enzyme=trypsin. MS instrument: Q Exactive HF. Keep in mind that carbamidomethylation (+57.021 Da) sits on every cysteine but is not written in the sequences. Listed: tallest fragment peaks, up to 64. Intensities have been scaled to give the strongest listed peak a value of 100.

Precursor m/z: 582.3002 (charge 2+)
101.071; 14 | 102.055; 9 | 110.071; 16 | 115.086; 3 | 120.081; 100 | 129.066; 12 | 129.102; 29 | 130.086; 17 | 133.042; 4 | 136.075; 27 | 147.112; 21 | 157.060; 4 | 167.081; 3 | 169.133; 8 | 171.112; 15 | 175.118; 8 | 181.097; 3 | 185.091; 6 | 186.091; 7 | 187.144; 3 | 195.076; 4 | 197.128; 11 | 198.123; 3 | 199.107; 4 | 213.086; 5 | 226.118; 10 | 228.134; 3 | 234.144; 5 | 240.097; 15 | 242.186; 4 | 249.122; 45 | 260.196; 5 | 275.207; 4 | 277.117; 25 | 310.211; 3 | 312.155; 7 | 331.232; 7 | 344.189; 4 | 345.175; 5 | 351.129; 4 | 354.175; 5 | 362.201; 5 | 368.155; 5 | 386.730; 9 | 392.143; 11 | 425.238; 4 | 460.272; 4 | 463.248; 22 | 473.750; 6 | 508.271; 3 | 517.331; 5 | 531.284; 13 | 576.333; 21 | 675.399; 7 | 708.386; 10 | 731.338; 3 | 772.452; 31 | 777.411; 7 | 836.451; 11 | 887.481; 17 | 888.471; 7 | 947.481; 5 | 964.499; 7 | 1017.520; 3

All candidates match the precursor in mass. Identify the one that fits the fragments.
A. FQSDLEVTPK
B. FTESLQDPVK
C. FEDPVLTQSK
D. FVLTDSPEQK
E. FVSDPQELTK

The answer is C, FEDPVLTQSK. In terms of matched b and y ions, the counts are 2 for A, 2 for B, 11 for C, 1 for D and 1 for E.

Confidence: very high, 99%
Fragment matches: 101.07 (Imm-Q), 102.06 (Imm-E), 120.08 (Imm-F), 129.10 (y1-H2O), 130.09 (y1-NH3), 147.11 (y1), 169.13 (int PV-CO), 185.09 (int DP-CO), 197.13 (int PV), 213.09 (int DP), 234.14 (y2), 249.12 (a2), 277.12 (b2), 310.21 (int PVL), 312.16 (int DPV), 344.19 (y3-H2O), 345.18 (y3-NH3), 362.20 (y3), 386.73 (y7++), 392.14 (b3), 425.24 (int DPVL), 463.25 (y4), 576.33 (y5), 675.40 (y6), 772.45 (y7), 887.48 (y8)